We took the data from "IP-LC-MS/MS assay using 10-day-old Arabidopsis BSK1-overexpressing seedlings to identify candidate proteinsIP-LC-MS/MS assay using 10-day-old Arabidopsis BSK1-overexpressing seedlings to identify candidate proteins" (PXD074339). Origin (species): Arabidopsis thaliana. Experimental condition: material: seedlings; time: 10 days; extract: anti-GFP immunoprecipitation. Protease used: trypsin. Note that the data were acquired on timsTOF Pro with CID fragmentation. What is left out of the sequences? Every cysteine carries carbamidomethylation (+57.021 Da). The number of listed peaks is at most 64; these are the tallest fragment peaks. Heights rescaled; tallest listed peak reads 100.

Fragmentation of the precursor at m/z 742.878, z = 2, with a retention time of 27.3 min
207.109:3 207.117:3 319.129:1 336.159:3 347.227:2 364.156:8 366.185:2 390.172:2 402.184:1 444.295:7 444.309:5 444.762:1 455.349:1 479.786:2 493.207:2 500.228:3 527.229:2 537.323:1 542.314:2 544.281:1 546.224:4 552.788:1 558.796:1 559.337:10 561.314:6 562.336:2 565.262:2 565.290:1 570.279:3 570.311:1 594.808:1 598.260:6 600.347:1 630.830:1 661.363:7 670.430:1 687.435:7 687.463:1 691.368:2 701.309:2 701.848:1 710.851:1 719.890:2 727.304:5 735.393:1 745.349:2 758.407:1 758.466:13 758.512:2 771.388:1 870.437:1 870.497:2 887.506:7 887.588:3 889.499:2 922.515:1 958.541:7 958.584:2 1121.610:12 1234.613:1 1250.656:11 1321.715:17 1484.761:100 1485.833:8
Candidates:
- YAEYAEAKDLGVR	near certain
Modifications: none | Monoisotopic mass: 1483.7307 Da | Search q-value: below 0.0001 | Measured neutral mass: 1483.741 Da
Matched peaks:
m/z 1484.761: prec
m/z 758.466: y7
m/z 1121.610: y10
m/z 1250.656: y11
m/z 364.156: b3
m/z 958.541: y9
m/z 887.506: y8
m/z 444.295: y4
m/z 561.314: y10^2+
m/z 598.260: b5
m/z 727.304: b6
m/z 336.159: a3
m/z 207.117: a2